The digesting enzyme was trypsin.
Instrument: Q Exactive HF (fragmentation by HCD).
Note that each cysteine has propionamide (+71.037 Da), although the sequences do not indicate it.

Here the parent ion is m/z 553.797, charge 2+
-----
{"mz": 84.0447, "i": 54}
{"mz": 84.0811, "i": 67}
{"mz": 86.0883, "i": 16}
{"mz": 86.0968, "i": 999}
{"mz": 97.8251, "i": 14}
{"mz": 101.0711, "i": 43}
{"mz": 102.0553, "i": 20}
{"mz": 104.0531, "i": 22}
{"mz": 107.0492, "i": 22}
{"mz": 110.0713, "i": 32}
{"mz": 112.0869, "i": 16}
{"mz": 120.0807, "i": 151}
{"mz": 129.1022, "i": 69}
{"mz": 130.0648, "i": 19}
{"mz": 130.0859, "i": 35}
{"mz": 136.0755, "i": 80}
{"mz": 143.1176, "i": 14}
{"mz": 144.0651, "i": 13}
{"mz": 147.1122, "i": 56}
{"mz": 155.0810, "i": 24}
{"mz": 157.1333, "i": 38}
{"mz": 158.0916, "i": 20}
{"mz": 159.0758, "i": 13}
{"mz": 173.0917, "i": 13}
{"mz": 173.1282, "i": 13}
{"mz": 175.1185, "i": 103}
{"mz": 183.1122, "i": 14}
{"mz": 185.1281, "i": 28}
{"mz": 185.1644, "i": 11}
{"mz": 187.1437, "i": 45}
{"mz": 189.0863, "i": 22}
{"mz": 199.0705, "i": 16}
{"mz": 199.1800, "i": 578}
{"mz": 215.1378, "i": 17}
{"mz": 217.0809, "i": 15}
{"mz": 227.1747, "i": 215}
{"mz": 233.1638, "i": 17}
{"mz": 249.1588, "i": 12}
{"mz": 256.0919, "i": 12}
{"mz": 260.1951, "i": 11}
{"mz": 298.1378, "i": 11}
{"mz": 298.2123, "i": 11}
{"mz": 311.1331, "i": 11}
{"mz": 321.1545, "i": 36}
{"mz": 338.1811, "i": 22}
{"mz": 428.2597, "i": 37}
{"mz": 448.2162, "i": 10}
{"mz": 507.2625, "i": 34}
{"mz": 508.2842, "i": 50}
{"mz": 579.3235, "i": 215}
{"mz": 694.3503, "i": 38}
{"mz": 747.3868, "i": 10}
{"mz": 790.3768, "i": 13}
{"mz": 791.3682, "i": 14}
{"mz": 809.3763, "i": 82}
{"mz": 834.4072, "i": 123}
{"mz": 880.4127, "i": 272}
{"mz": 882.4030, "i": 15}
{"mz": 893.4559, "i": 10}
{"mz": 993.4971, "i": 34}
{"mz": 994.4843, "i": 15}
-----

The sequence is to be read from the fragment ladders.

Precursor: m/z 553.797; charge: 2+; neutral mass: 1105.579 Da.

y ions, from the C-terminus, starting at water plus a proton (19.018):
y1 175.1185: +156.1007 = R
y2 338.1811: +163.0626 = Y
y4 508.2842: +170.1031 = possibly A + V, or G + L/I (order not shown)
y5 579.3235: +71.0393 = A
y6 694.3503: +115.0268 = D
y7 809.3763: +115.0260 = perhaps D
y8 880.4127: +71.0364 = A
y9 993.4971: +113.0844 = L/I
Step from the final y ion to the whole peptide (MH+): 113.09 = L/I

b ladder (N-terminus first), start = proton (1.007):
b2 227.1747: +226.1674 = perhaps L/I + L/I
b3 298.2123: +71.0376 = A

That gives LLA[gap 115.0260]DA[gap 170.1031]YR; these steps do not settle the rest. L stands for leucine or isoleucine, which have the same mass.

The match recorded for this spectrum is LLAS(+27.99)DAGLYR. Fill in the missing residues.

- S(+27.99): calculated 115.027, observed 115.0260
- GL: calculated 170.106, observed 170.1031
Calculated mass 1105.577 Da; observed 1105.579 Da.

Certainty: 0.90
Peak labels:
86.10 imm. L/I
199.18 a2
880.41 y8
227.17 b2
579.32 y5
175.12 y1
809.38 y7
136.08 imm. Y
508.28 y4
157.13 internal LA-CO
694.35 y6
321.15 y2-NH3
993.50 y9
185.13 internal LA
338.18 y2
158.09 y1-NH3
112.09 imm. R-NH3
791.37 y7-H2O
298.21 b3